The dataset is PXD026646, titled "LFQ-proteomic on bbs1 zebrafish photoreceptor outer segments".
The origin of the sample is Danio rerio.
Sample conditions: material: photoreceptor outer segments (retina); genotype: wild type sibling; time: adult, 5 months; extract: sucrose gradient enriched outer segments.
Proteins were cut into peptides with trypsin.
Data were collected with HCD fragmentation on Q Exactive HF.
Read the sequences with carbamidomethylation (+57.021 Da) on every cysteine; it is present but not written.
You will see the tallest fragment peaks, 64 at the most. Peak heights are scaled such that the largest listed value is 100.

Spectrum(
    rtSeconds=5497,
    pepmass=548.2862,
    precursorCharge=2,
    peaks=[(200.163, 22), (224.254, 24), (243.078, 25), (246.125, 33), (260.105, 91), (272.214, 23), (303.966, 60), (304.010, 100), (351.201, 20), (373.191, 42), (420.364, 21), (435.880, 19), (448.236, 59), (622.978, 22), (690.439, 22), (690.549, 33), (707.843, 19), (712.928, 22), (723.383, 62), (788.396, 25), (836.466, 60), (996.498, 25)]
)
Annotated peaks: [(351.201, "y3"), (723.383, "y6"), (836.466, "y7"), (996.498, "y8"), (260.105, "b2"), (373.191, "b3")]
Top candidate: VCIMQLFGK
Reliability: 98%
Also possible: none close
Formula: C49H82N12O12S2 | Stretches of unproven order: M4-L6, F7-K9